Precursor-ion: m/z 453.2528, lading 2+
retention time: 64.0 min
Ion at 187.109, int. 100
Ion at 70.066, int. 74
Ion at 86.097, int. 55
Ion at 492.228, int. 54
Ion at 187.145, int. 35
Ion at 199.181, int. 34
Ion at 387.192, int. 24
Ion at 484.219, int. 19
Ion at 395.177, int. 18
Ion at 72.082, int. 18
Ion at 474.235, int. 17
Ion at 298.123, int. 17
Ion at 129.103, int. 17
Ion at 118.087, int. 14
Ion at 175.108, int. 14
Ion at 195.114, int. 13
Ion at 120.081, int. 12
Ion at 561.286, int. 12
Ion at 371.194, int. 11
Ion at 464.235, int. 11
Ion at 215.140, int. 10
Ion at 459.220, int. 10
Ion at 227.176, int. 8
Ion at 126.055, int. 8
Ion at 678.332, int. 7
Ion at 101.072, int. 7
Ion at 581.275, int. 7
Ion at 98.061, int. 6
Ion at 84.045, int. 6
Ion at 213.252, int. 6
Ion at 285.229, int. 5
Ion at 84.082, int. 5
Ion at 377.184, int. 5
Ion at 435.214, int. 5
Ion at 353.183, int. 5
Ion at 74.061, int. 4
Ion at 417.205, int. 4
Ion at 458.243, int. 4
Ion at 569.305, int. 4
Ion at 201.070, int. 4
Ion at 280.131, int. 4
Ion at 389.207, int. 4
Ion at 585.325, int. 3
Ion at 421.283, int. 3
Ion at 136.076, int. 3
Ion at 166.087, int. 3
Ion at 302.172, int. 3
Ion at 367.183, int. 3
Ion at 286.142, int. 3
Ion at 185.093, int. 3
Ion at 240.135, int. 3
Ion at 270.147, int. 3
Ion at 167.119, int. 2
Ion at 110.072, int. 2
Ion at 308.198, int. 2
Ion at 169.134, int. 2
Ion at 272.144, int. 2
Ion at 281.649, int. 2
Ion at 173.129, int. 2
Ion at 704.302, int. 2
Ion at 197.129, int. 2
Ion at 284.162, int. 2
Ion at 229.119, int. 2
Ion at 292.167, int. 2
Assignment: TLSSITQGV
Certainty: 0.99
Calculated mass: 904.4866 Da; Precursor mass error: +4.9 ppm; Share of listed intensity explained: 29%; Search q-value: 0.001; From protein: CREB-regulated transcription coactivator 2 (CRTC2, Q53ET0); Residues: 462-470; Protein's organism: Homo sapiens; Precursor neutral mass: 904.491 Da; Stretches of unproven order: T1-L2, I5-Q7
Interpreted peaks: imm(V) = 72.08 | a1 = 74.06 | imm(Q-NH3) = 84.05 | imm(L/I) = 86.10 | imm(Q) = 101.07 | y1 = 118.09 | y2 = 175.11 | a2 = 187.15 | b2-H2O = 197.13 | b2 = 215.14 | b3-H2O = 284.16 | y3-NH3 = 286.14 | b3 = 302.17 | b4-H2O = 371.19 | y4-NH3 = 387.19 | b4 = 389.21 | b6-H2O = 585.33

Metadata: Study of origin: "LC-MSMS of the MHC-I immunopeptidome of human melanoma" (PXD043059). The biological source of the sample is Homo sapiens. The study maps the MHC class I immunopeptidome of human melanoma to identify tumor antigens for immunotherapy. HLA class I-bound peptides were immunopurified and sequenced by LC-MS/MS, and the peptides were identified against sample-specific databases built from RNA-sequencing. The deposited runs come from several melanoma samples (cell lines or tumor tissues), each injected once or twice, with no treatment groups. Experimental condition: extract: MHC class I immunoprecipitated peptides. Digestion: none; peptides measured without protease treatment. These spectra were measured on orbitrap.